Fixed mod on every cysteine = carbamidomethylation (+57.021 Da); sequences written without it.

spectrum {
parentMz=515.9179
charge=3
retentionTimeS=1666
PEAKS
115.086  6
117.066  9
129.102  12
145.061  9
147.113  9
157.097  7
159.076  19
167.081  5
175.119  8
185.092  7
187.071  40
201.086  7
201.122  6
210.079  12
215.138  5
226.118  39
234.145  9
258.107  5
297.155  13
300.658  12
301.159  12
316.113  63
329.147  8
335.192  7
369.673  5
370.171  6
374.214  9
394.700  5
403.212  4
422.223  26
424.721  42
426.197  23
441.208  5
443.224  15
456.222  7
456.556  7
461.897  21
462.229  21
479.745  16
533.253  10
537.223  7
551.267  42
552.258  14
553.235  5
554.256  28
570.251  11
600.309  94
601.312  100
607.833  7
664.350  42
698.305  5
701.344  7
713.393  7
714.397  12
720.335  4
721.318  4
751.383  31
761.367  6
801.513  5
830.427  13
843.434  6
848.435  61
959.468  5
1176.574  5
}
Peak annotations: y1 +K at 147.113, y2 +S at 234.145, y3 +T at 335.192, y4 +S at 422.223, y5 +E at 551.267, y6 +L at 664.350, y7 +S at 751.383, y8 +P at 848.435, y8²⁺ at 424.721, y11 +AEQ at 1176.574, y13²⁺ +PQ at 701.344, b2 +GS at 145.061, b4 +PQ at 370.171, b5 +A at 441.208, b6 +E at 570.251, b7 +Q at 698.305, y1-H2O at 129.102, y5-H2O at 533.253, y8-H2O at 830.427, y9-NH3 at 959.468, y9-H2O²⁺ at 479.745, a2 at 117.066, internal PQA at 297.155, internal QAE at 329.147, internal PQAE at 426.197, internal PQAEQ at 554.256
Suggested sequence: GSPQAEQPSLESTSK, 99%
Precursor error: +0.0 ppm | Cleavages seen: 12 of 14 | Source protein: Zinc finger C3HC-type protein 1 (ZC3HC1, Q86WB0) | Location: 61-75

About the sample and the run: Sample origin: Homo sapiens. Tandem mass spectra were obtained by HCD.